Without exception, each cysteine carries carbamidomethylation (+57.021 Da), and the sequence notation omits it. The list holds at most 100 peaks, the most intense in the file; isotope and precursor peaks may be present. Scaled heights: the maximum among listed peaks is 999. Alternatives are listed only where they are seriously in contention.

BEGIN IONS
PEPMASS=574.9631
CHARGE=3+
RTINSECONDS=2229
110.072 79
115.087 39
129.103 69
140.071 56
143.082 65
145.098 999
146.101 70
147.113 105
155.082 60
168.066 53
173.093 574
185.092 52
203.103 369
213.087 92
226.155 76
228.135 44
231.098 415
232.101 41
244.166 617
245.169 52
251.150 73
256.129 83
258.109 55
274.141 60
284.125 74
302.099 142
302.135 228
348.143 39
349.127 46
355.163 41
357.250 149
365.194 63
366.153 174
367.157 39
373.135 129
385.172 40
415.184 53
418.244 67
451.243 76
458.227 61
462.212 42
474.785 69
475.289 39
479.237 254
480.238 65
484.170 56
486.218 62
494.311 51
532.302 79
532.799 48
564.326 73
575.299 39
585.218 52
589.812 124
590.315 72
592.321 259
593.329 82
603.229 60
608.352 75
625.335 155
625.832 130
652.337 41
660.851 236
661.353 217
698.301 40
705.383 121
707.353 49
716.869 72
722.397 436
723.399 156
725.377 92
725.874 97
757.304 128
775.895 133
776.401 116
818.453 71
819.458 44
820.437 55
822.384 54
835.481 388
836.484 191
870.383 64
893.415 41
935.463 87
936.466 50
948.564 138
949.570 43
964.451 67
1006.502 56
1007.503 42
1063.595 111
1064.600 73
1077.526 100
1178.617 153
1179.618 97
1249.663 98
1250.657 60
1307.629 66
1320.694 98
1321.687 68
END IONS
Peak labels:
145.098: a(2)
244.166: y(2)
173.093: b(2)
722.397: y(6)
231.098: TE internal
835.481: y(7)
203.103: TE-CO internal
479.237: INNH internal
660.851: y(12)²⁺
302.135: ATE internal
661.353: y(12)²⁺+i
836.484: y(7)+i
366.153: NNH internal
723.399: y(6)+i
625.335: y(11)²⁺
1178.617: y(10)
357.250: y(3)
302.099: ADD internal
948.564: y(8)
775.895: y(14)²⁺
625.832: y(11)²⁺+i
373.135: AADD internal
757.304: b(8)-H2O
589.812: y(10)²⁺
776.401: y(14)²⁺+i
1063.595: y(9)
147.113: y(1)
1249.663: y(11)
1320.694: y(12)
725.874: y(13)²⁺+i
1179.618: y(10)+i
213.087: TE-H2O internal
725.377: y(13)²⁺
256.129: b(3)-H2O
532.302: y(9)²⁺
110.072: immonium H
226.155: y(2)-H2O
608.352: y(5)
284.125: ATE-H2O internal
1064.600: y(9)+i
251.150: HL internal
590.315: y(10)²⁺+i
818.453: y(7)-NH3
146.101: a(2)+i
129.103: y(1)-H2O
474.785: y(8)²⁺
1321.687: y(12)+i
418.244: y(7)²⁺
480.238: INNH internal+i
143.082: AA internal
870.383: b(9)-H2O
365.194: NHL internal
274.141: b(3)
155.082: b(2)-H2O
1250.657: y(11)+i
258.109: AAD internal
415.184: ADDI internal
245.169: y(2)+i
494.311: y(4)
532.799: y(9)²⁺+i
228.135: IN internal
819.458: y(7)-NH3+i
949.570: y(8)+i
652.337: y(12)-NH3²⁺
232.101: TE internal+i
385.172: b(4)-H2O
115.087: AA-CO internal
367.157: NNH internal+i
475.289: y(8)²⁺+i
What it could be:
* TATEAADDIINNHLPK, firm
Elemental formula: C73H119N21O27
Precursor error: +5.2 ppm
Share of listed intensity explained: 83%
Cleavages seen: 14 of 15
Taxon: Homo sapiens
Order taken from the database: T1-A2

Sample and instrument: The sample was prepared from Homo sapiens. Cleaved with trypsin. The spectra were recorded with HCD fragmentation.